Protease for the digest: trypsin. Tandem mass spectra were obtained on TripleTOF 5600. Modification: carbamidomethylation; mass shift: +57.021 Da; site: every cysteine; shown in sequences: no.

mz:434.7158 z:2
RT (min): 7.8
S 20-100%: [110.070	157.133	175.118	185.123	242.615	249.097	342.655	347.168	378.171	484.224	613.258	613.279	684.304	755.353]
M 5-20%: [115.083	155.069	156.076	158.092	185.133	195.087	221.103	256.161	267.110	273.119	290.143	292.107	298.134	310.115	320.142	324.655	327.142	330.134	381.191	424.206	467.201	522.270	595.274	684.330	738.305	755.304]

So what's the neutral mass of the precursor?
867.417 Da, where the mass equals 2 times (m/z − 1.00728).

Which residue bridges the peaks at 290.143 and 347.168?
A residue mass of 57.021, that of glycine (G), matches the observed gap of 57.025.

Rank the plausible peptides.
IAAEHGDR
Match confidence: confident
Other possibilities: -

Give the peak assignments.
175.118 y1
290.143 y2
347.168 y3
484.224 y4
242.615 y4++
613.279 y5
684.304 y6
342.655 y6++
755.353 y7
378.171 y7++
256.161 b3
522.270 b5
158.092 y1-NH3
273.119 y2-NH3
330.134 y3-NH3
467.201 y4-NH3
298.134 y5-H2O++
738.305 y7-NH3
157.133 a2
195.087 internal HG
310.115 internal HGD
110.070 imm(H)

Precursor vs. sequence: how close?
The m/z should be 434.7172 in theory, so the error is -3.3 ppm.

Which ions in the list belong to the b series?
b3 and b5.